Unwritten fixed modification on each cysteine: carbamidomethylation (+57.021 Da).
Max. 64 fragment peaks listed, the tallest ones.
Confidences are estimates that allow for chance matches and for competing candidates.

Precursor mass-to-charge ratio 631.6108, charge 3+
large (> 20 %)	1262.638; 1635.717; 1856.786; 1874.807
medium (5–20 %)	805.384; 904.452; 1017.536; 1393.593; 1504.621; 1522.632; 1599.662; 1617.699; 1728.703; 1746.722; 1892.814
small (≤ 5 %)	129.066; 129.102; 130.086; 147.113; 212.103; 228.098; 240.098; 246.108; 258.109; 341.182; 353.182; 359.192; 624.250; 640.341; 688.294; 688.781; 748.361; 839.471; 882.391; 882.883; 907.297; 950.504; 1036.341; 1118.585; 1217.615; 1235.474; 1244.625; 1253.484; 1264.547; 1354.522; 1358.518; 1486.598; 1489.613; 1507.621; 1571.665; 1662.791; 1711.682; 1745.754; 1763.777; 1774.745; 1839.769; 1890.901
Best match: EQLEEEEEAKHNLEK with a calcium ion in place of two protons (+37.947 Da); the site is not settled, 0.90
Protein match: Myosin-9 (MYH9, P35579)
Position in protein: 1343-1357
Measured neutral mass: 1891.811 Da
Peak labels: y1-H2O = 129.102, y1-NH3 = 130.086, y1 = 147.113, b2-H2O = 240.098, b2 = 258.109, b3-H2O = 353.182, y5 = 640.341, y11-H2O^2 = 688.294, y11-NH3^2 = 688.781, y7 = 839.471, y14^2 = 882.391, b7-H2O = 907.297, y8-H2O = 950.504, b8-H2O = 1036.341, b10-H2O = 1235.474, b10 = 1253.484, y10 = 1264.547, y11 = 1393.593, y12-H2O = 1504.621, y12 = 1522.632, b13-H2O = 1599.662, y13 = 1635.717, b14-H2O = 1728.703, y14-H2O = 1745.754, b14 = 1746.722, y14 = 1763.777, parent = 1892.814

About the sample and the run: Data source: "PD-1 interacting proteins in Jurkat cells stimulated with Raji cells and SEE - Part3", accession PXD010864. The sample was taken from Homo sapiens. The protease used was trypsin. For these measurements the instrument was Orbitrap Fusion Lumos. Where isotope peaks gave a fragment's charge, it was converted to its singly charged m/z.